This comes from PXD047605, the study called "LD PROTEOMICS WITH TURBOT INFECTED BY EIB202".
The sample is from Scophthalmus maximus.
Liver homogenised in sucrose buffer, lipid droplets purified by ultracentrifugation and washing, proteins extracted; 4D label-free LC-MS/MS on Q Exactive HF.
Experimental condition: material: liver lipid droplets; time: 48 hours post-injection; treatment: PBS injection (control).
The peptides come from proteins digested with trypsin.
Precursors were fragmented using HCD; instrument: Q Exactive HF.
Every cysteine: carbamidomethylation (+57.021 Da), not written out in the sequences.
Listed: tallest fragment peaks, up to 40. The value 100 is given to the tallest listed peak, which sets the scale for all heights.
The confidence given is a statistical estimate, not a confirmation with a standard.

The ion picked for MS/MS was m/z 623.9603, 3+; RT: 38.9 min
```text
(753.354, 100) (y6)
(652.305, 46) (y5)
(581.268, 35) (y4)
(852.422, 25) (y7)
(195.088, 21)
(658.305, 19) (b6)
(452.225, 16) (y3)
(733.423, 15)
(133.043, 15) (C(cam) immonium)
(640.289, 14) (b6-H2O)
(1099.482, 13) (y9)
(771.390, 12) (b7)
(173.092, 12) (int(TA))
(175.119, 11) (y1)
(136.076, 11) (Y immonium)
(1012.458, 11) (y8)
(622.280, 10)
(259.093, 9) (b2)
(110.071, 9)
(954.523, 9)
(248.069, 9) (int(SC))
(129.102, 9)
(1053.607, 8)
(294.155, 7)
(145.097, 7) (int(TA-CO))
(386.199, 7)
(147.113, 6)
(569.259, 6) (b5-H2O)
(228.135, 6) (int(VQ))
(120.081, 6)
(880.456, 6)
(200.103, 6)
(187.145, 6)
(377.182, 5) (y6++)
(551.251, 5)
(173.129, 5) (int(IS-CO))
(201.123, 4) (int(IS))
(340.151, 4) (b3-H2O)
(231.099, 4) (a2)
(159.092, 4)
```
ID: EEVQTAISCVTAEYNR
ID confidence: very high
Modifications: only the fixed ones
Error: +0.9 ppm
Cleavages seen: 10 of 15
Order not fixed by the main ion series: V3-A6, Y14-N15